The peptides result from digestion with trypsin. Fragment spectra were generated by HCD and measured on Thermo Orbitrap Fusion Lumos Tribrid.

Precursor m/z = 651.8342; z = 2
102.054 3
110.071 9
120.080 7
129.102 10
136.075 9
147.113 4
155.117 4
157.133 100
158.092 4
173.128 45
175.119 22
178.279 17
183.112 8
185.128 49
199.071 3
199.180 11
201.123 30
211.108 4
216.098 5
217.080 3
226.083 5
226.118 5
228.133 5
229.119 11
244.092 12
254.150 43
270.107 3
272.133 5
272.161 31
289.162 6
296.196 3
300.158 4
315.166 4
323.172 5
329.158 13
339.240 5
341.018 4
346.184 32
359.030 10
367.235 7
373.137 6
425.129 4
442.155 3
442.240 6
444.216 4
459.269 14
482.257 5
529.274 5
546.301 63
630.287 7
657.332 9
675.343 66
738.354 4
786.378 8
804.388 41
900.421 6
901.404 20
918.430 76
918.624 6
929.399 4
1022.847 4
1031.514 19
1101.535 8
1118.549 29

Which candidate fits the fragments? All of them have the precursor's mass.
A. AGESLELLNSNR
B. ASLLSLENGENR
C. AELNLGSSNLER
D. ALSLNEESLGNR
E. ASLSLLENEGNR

Choice D (ALSLNEESLGNR). The number of matched b and y ions is 2 for A, 5 for B, 1 for C, 12 for D and 5 for E.

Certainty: 0.99
Peak labels: y1 = 175.119, y2 = 289.162, y3 = 346.184, y4 = 459.269, y5 = 546.301, y6 = 675.343, y7 = 804.388, y8 = 918.430, y9 = 1031.514, y10 = 1118.549, b2 = 185.128, b3 = 272.161, y1-NH3 = 158.092, y2-NH3 = 272.133, y3-NH3 = 329.158, y4-NH3 = 442.240, y5-NH3 = 529.274, y6-H2O = 657.332, y7-H2O = 786.378, y8-H2O = 900.421, y8-NH3 = 901.404, b3-H2O = 254.150, b4-H2O = 367.235, b5-NH3 = 482.257, a2 = 157.133, internal LS-CO = 173.128, internal LS-H2O = 183.112, internal LS = 201.123, internal NE-CO = 216.098, internal NE-H2O = 226.083, internal LN = 228.133, internal NE = 244.092, internal SLN = 315.166, internal NEE = 373.137, imm. E = 102.054